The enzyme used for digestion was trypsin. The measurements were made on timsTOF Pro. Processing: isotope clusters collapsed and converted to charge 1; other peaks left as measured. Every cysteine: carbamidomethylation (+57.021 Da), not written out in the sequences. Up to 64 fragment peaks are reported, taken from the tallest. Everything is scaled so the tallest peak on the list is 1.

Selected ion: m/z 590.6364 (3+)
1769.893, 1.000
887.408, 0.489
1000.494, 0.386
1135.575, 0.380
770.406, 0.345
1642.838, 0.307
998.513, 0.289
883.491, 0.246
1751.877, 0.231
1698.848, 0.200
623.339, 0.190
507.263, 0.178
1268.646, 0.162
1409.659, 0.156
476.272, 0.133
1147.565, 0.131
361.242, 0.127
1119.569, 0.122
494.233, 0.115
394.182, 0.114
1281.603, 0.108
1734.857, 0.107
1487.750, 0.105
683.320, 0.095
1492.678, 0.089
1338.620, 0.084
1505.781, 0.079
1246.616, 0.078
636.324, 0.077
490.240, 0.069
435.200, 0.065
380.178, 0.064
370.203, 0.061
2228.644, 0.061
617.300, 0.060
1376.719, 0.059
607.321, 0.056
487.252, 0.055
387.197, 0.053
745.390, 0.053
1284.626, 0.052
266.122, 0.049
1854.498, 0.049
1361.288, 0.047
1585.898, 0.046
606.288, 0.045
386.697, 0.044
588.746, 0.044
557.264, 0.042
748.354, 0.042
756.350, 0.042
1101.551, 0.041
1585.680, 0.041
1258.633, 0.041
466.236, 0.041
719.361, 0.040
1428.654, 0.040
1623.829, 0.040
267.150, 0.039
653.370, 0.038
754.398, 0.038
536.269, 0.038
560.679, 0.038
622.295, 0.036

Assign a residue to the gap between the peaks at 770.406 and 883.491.
Here the gap is 113.085, a match for leucine or isoleucine (L/I) with its residue mass of 113.084.

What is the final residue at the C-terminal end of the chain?
It is lysine (K).

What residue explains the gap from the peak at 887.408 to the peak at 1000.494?
The gap equals 113.086 and corresponds to leucine or isoleucine (L/I), which has a residue mass of 113.084.

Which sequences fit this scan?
{"AGHQLQHDLFFDTLK": "almost certain"}

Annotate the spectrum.
mz,ion
1769.893,p
887.408,b8
1000.494,b9
1135.575,y9
770.406,y6
998.513,y8
883.491,y7
1698.848,y14
623.339,y5
507.263,b5
1409.659,b12
476.272,y4
1147.565,b10
361.242,y3
1119.569,a10
494.233,internal LQHD
394.182,b4
1487.750,y12-17
1492.678,b13-18
1246.616,y10-17
490.240,b5-17
435.200,b8-18^2
1376.719,y11
266.122,b3
386.697,b7^2
1623.829,y13-18

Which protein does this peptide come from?
Glycine dehydrogenase (decarboxylating), mitochondrial (Gldc, Q91W43), residues 430 to 444.